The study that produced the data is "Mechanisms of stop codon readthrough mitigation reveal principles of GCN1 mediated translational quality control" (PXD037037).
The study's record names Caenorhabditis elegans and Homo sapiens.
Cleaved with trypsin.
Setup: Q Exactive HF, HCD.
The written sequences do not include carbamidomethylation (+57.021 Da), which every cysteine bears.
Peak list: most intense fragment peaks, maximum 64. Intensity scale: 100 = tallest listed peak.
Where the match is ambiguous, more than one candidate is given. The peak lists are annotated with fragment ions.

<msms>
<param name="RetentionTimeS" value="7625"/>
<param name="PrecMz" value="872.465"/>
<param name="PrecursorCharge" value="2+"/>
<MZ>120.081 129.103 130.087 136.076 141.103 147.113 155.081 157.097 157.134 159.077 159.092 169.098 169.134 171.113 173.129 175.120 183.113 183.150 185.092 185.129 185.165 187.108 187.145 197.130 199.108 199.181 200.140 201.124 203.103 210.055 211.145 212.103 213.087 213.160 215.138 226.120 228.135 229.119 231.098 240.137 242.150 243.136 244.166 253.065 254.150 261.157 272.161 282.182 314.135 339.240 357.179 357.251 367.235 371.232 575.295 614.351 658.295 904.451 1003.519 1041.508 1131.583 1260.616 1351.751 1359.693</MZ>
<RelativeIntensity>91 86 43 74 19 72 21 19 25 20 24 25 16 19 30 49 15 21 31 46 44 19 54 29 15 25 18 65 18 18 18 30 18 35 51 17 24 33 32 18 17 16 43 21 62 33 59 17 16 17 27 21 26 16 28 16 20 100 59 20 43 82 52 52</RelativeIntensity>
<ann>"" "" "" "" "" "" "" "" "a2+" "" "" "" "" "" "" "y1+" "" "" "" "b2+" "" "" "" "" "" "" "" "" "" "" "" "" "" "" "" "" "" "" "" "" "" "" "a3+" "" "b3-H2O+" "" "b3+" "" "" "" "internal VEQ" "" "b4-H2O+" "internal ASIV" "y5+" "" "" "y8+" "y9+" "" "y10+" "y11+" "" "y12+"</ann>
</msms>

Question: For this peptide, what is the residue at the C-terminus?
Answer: R = arginine.

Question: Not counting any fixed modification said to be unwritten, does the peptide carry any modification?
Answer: The answer is no.

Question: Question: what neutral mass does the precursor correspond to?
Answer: In daltons, 1742.915, from (m/z − 1.00728) × 2.

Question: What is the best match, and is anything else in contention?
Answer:
1. LASIVEQVSELQQSGR (confidence 0.99)

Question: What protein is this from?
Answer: Probable delta-1-pyrroline-5-carboxylate synthase (alh-13, P54889, Caenorhabditis elegans), residues 106 to 121.